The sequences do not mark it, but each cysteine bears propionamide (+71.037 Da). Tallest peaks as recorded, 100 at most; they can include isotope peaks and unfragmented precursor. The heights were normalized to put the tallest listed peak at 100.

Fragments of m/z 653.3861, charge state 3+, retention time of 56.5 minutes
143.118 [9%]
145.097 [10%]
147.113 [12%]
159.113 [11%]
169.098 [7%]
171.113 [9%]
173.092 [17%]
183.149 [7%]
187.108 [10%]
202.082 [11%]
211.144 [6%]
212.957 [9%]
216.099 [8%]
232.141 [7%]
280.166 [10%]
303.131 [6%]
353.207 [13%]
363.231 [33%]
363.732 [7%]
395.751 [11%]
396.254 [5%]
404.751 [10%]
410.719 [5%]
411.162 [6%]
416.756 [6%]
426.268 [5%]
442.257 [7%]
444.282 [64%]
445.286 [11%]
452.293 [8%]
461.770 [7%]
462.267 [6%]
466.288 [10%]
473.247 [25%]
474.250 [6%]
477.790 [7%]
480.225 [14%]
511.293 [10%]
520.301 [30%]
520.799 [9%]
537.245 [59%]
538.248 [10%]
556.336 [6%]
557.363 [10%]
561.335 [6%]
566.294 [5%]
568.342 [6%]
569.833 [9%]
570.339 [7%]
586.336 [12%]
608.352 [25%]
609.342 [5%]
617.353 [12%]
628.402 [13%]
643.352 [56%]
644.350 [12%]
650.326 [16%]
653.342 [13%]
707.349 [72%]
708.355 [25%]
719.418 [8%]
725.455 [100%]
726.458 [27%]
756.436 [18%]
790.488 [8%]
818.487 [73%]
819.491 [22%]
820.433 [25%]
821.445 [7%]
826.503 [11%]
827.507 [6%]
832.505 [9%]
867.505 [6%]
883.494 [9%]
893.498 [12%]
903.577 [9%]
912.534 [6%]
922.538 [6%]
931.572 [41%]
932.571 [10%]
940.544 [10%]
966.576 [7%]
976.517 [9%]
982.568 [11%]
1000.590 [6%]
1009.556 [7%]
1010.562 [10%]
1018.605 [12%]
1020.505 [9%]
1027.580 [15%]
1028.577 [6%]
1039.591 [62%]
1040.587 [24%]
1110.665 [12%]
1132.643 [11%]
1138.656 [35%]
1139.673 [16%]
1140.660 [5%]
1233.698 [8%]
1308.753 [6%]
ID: VSPRPAPLLSNTPALPSIK (very high)
Modified residues: none; Formula: C89H152N24O25; Theoretical neutral mass: 1957.1360 Da; Precursor mass error: +0.2 ppm; From protein: Alpha-methylacyl-CoA racemase (AMACR, Q148I9); Position in protein: 322-340; Organism: Bos taurus; Neutral mass: 1957.136 Da; Stretches of unproven order: V1-S2, P3-A6, P16-I18
Peak assignments:
* 147.11 = y1
* 159.11 = a2
* 169.10 = b2-H2O
* 183.15 = int(PL-CO)
* 187.11 = b2
* 202.08 = int(SN)
* 211.14 = int(PL)
* 216.10 = int(NT)
* 303.13 = int(SNT)
* 353.21 = b7++
* 363.23 = y7++
* 363.73 = y7++ iso1
* 404.75 = y8-H2O++
* 426.27 = y4-H2O
* 444.28 = y4
* 445.29 = y4 iso1
* 461.77 = y9-H2O++
* 466.29 = b9++
* 557.36 = y5
* 608.35 = b6
* 617.35 = b12++
* 628.40 = y6
* 725.46 = y7
* 726.46 = y7 iso1
* 790.49 = a8
* 818.49 = b8
* 819.49 = b8 iso1
* 826.50 = y8
* 827.51 = y8 iso1
* 903.58 = a9
* 922.54 = y9-H2O
* 931.57 = b9
* 932.57 = b9 iso1
* 940.54 = y9
* 1000.59 = b10-H2O
* 1009.56 = y10-H2O
* 1010.56 = y10-NH3
* 1018.61 = b10
* 1027.58 = y10
* 1028.58 = y10 iso1
* 1132.64 = b11
* 1140.66 = y11
* 1233.70 = b12
Likely also present: TALGRPISSVGVLGLGTM(ox)GR (3+, m/z 653.37): b2 173.09, y2 232.14, y4 480.23, y5 537.25, y6 650.33, y7 707.35, y8 820.43, b9 883.49, y10 976.52, b10 982.57, b11 1039.59, b12 1138.66

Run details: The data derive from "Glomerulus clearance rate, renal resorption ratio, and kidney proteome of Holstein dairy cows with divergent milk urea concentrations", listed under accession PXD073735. Organism of origin: Bos taurus. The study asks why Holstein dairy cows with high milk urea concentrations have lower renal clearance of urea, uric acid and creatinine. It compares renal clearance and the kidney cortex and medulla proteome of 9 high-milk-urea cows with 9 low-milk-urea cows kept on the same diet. Enzymatic digestion was performed using trypsin. Acquisition instrument: Q Exactive HF.